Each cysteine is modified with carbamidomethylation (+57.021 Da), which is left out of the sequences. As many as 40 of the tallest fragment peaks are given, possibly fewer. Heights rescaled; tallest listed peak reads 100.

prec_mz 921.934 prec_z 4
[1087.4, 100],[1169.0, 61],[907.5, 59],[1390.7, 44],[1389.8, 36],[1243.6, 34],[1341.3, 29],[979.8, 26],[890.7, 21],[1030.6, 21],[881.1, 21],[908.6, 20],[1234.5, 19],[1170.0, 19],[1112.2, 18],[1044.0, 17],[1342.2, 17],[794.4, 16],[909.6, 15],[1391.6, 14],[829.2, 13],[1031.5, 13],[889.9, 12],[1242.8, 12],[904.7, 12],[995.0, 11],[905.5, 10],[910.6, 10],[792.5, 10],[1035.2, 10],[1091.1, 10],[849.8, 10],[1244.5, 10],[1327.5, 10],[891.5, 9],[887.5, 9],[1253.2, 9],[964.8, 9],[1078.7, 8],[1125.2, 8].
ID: ALQNPAAQLPPVFDYACALYFEEFHNMRDEK
P(correct): 90%
Not ruled out: none in contention
Elemental formula: C167H242N42O49S2
Theoretical neutral mass: 3683.7177 Da
Intensity explained: 31%
Bonds covered: 9 of 30
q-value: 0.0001
Order not shown by the fragments: A1-Q3, N4-Q8, P11-V12, F13-D14, C17-H25, N26-K31
Ion assignments:
| m/z | ion |
|---|---|
| 792.5 | y6 |
| 995.0 | y15^2 |
| 1030.6 | y16^2 |
| 1112.2 | y17^2 |
| 829.2 | y19^3 |
| 1341.3 | y21^2 |
| 1389.8 | y22^2 |
| 1125.2 | y28^3 |
| 794.4 | b8 |
| 907.5 | b9 |
| 964.8 | b18^2 or y23^3 |
| 908.6 | b9 M+1 |

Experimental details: Sample organism: Magallana gigas. Sample details: material: gill mitochondria; extract: phosphoprotein-enriched mitochondrial proteins. The digest was prepared with trypsin. Fragment m/z values are accurate only to about 0.5.